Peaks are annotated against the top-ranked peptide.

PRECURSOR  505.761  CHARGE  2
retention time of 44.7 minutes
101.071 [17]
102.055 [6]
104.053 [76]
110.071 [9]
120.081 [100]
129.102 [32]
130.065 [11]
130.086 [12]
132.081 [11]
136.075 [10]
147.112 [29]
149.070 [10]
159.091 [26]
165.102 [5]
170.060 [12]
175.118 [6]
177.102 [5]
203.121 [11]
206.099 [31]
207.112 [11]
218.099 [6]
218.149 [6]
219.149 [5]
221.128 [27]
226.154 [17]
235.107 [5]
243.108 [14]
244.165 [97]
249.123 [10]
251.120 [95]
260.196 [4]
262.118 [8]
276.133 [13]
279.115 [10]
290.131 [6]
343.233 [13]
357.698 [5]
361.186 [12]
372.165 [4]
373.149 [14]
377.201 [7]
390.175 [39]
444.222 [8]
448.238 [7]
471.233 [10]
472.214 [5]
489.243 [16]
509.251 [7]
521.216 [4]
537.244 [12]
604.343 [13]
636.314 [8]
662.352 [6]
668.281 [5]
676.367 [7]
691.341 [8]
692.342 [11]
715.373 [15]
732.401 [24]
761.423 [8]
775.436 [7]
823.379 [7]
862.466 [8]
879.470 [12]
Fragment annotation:
  147.112 y(1) +K
  244.165 y(2) +P
  343.233 y(3) +V
  604.343 y(5) +NF
  732.401 y(6) +Q
  879.470 y(7) +F
  279.115 b(2) +MF
  521.216 b(4) +QN
  668.281 b(5) +F
  129.102 y(1)-18
  130.086 y(1)-17
  226.154 y(2)-18
  715.373 y(6)-17
  251.120 a(2)
  243.108 QN internal
  262.118 NF internal
  276.133 FQ internal
  361.186 NFV internal
  390.175 FQN internal
  489.243 QNFV internal
  537.244 FQNF internal
  101.071 Q immonium
  104.053 M immonium
  120.081 F immonium
Putative IDs:
  MFQNFVPK (prob. 0.99)
Modified residues: none; Chemical formula: C48H71N11O11S; Theoretical neutral mass: 1009.5055 Da; Share of listed intensity explained: 65%; Backbone bonds with an ion: 7 of 7; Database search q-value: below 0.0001; Neutral mass: 1009.507 Da; Residues whose order the peaks leave open: none

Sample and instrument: Organism: Actinia fragacea. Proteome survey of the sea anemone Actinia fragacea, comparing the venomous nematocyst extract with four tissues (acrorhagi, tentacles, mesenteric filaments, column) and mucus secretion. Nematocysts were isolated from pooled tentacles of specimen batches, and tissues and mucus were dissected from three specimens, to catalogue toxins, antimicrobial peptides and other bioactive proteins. Conditions of this sample: material: nematocysts; extract: SDT buffer protein extract, trypsin digest. The peptides come from proteins digested with trypsin. MS used: Q Exactive HF.